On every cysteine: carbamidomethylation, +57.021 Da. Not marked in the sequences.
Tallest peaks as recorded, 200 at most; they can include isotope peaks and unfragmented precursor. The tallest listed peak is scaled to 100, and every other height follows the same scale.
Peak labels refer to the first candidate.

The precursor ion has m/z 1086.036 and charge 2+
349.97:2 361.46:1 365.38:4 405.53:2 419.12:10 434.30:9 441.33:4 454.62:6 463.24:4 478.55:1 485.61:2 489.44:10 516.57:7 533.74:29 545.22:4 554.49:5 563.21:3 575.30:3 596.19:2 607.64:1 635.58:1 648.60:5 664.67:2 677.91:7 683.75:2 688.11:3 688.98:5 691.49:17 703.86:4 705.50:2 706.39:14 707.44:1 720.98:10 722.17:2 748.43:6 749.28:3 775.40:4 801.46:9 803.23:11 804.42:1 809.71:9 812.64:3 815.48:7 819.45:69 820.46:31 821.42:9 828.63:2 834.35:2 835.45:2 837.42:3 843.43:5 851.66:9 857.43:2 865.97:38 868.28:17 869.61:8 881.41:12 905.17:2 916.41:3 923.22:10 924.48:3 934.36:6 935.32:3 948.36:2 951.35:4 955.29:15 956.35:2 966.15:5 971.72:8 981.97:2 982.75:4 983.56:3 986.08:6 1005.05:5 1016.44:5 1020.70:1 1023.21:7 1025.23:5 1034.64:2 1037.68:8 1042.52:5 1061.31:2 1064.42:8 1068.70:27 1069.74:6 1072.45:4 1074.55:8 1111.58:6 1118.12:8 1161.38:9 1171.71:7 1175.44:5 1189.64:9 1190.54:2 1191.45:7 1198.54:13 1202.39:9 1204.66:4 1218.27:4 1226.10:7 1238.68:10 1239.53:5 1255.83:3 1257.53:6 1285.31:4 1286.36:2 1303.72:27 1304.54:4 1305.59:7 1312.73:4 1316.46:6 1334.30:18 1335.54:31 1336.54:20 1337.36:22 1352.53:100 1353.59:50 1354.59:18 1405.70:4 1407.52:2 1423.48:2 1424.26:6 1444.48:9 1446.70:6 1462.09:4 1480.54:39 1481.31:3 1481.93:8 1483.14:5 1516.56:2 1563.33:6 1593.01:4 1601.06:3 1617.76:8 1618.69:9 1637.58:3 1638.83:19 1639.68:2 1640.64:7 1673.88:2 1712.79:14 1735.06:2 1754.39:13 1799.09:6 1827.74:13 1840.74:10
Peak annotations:
419.12  y4
868.28  y8
1111.58  y10 +Q(+0.98)N
1198.54  y11 +S
1352.53  y13 +PG
1480.54  y15 +GA
1617.76  y16 +H
809.71  y16++
865.97  y17++ +L
441.33  b4
554.49  b5 +L
691.49  b6 +H
748.43  b7 +G
819.45  b8 +A
916.41  b9 +P
1189.64  b12 +GSQ(+0.98)
1303.72  b13 +N
1638.83  b16 +GYD
1335.54  y13-NH3
1405.70  y14-H2O
1712.79  y17-H2O
1827.74  y18-H2O
801.46  b8-H2O
1042.52  b11-H2O
1171.71  b12-H2O
749.28  b7 isotope
820.46  b8 isotope
1190.54  b12 isotope
1304.54  b13 isotope
1336.54  y13-NH3 isotope
1353.59  y13 isotope
1618.69  y16 isotope
1639.68  b16 isotope
ID: VIIDLHGAPGSQ(+0.98)NGYDNSGQK
Probability: 75%
Also possible: VIIDLHGAPGSQN(+0.98)GYDNSGQK, probability 15%
Observed mass: 2170.057 Da

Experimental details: The sample was prepared from Serendipita vermifera MAFF 305830. The sample: method: 2D LC-MS/MS, LTQ Orbitrap. Protein digestion was performed with trypsin. Fragment tolerance: 0.5 m/z.